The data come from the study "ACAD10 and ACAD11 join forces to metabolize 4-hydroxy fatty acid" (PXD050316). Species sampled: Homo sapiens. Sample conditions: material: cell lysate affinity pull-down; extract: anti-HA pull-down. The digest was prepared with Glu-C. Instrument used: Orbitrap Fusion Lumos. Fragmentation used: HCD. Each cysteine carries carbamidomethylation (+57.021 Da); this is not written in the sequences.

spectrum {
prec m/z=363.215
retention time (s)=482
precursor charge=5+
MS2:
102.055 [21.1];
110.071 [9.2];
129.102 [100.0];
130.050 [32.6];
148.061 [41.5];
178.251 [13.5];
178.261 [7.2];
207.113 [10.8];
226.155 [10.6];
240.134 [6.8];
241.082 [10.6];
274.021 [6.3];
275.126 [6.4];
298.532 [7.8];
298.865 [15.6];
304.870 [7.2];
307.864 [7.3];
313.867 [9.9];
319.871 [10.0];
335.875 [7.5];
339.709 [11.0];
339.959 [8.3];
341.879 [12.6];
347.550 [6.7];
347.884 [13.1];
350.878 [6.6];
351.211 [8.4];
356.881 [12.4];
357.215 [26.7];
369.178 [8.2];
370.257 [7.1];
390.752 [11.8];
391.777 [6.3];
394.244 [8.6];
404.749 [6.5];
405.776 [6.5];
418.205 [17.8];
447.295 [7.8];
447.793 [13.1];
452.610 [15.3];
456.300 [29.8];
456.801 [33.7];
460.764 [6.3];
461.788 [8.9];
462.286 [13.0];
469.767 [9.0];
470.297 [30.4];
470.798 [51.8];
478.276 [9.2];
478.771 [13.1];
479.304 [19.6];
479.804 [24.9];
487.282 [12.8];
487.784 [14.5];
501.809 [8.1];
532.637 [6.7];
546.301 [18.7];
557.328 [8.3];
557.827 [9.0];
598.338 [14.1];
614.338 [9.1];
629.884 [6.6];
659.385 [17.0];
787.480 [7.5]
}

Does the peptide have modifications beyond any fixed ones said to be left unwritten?
No reportable modification.

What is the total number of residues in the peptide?
Residue count: 15.

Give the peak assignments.
imm E = 102.055 | y1-H2O = 130.050 | y1 = 148.061 | y6 2+ = 394.244 | y3 = 418.205 | y11 3+ = 452.610 | y8 2+ = 501.809 | y4 = 546.301 | y9-NH3 2+ = 557.328 | y9-NH3 2+ M+1 = 557.827 | y10 2+ = 629.884 | y5 = 659.385 | y6 = 787.480

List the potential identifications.
1) AKQEPKQSKKLKNRE | very strong, 99%

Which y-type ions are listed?
y1, y3, y4, y5, y6, y8, y10 and y11.

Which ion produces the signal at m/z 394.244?
The peak at m/z 394.244 is the ion y6 2+, which here means the last 6 residues (KLKNRE), charge 2+.

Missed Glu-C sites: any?
There are none.